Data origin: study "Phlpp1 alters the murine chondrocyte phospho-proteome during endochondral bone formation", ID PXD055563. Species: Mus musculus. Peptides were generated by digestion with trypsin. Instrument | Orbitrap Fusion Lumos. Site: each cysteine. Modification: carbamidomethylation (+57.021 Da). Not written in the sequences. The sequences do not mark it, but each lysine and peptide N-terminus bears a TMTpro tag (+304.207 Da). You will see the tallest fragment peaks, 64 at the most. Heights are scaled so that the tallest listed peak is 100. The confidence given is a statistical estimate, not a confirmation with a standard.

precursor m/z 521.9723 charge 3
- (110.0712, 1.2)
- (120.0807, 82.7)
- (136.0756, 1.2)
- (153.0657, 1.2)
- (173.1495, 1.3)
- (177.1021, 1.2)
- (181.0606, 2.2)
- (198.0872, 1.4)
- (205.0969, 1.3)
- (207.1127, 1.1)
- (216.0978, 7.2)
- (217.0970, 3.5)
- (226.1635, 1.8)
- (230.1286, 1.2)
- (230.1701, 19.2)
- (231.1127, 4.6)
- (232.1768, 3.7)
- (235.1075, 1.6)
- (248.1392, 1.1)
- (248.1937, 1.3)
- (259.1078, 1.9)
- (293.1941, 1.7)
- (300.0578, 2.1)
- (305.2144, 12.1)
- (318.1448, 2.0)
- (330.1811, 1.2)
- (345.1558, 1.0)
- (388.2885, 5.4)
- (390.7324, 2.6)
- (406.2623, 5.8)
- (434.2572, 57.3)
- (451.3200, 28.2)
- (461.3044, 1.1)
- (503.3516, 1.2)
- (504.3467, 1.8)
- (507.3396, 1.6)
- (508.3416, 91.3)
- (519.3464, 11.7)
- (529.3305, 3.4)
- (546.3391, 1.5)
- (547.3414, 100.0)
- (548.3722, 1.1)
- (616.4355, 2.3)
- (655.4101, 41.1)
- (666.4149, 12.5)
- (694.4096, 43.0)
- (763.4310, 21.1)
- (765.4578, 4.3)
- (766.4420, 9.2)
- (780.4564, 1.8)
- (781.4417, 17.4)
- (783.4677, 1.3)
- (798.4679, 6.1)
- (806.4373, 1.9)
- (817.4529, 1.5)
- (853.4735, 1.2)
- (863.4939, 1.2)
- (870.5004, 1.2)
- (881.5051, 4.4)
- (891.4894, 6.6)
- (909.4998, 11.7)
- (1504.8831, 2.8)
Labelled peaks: {"Imm-F": 120.0807, "internal-FG-CO": 177.1021, "internal-SQ-H2O": 198.0872, "internal-FG": 205.0969, "internal-FS-CO": 207.1127, "internal-SQ": 216.0978, "internal-FS-H2O": 217.0970, "y1^2": 226.1635, "internal-FS": 235.1075, "tag ion": 305.2144, "a1": 406.2623, "b1": 434.2572, "y1": 451.3200, "y2": 508.3416, "a2": 519.3464, "b2-H2O": 529.3305, "b2": 547.3414, "y3": 655.4101, "a3": 666.4149, "b3": 694.4096, "b4-H2O": 763.4310, "y4-H2O": 765.4578, "y4-NH3": 766.4420, "b4": 781.4417, "y4": 783.4677, "y5-NH3": 853.4735, "y5": 870.5004, "a5": 881.5051, "b5-H2O": 891.4894, "b5": 909.4998}
Top hit: ELFSQFGK
Estimated probability: 99%
Modified residues: only the fixed ones
Chemical formula: C61[13C]14H116N12[15N]4O19
Calculated monoisotopic mass: 1562.8954 Da
Precursor mass error: -0.2 ppm
Intensity explained: 88%
Cleavages seen: 7 of 7
Protein match: Polyadenylate-binding protein (Pabpc4, Q6PHQ9)
Neutral mass: 1562.895 Da